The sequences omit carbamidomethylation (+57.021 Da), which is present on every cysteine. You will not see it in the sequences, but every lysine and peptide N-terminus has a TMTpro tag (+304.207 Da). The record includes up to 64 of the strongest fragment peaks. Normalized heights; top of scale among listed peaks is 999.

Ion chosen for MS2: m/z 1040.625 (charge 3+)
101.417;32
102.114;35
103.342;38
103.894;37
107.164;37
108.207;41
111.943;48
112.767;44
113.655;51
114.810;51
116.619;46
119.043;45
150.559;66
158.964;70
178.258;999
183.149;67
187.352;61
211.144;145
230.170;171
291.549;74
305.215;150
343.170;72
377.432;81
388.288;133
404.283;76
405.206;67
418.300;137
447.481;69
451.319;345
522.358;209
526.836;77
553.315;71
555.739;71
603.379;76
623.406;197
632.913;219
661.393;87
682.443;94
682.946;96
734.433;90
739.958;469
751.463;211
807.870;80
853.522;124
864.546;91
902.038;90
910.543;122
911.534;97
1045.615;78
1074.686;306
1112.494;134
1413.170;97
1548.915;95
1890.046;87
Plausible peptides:
  ISDKVLVDINNPEPLIQTAK (99%)
Modifications: only the fixed ones
Monoisotopic mass: 3118.8423 Da
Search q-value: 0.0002
Fragment ions:
101.417;32 <none>
102.114;35 <none>
103.342;38 <none>
103.894;37 <none>
107.164;37 <none>
108.207;41 <none>
111.943;48 <none>
112.767;44 <none>
113.655;51 <none>
114.810;51 <none>
116.619;46 <none>
119.043;45 <none>
150.559;66 <none>
158.964;70 <none>
178.258;999 <none>
183.149;67 <int PL-CO>
187.352;61 <none>
211.144;145 <int PL>
230.170;171 <none>
291.549;74 <none>
305.215;150 <cleaved tag>
343.170;72 <none>
377.432;81 <none>
388.288;133 <none>
404.283;76 <none>
405.206;67 <none>
418.300;137 <b1>
447.481;69 <none>
451.319;345 <y1>
522.358;209 <y2>
526.836;77 <b4++>
553.315;71 <none>
555.739;71 <none>
603.379;76 <none>
623.406;197 <y3>
632.913;219 <b6++>
661.393;87 <none>
682.443;94 <b7++>
682.946;96 <b7++ M+1>
734.433;90 <y4-NH3>
739.958;469 <b8++>
751.463;211 <y4>
807.870;80 <none>
853.522;124 <b10++>
864.546;91 <y5>
902.038;90 <b11-NH3++>
910.543;122 <b11++>
911.534;97 <none>
1045.615;78 <none>
1074.686;306 <y7>
1112.494;134 <none>
1413.170;97 <none>
1548.915;95 <none>
1890.046;87 <none>

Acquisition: Origin (species): Mus musculus. Sample details: material: heart. Digestion enzyme: trypsin. Tandem mass spectra were obtained on Orbitrap Fusion Lumos by means of HCD fragmentation.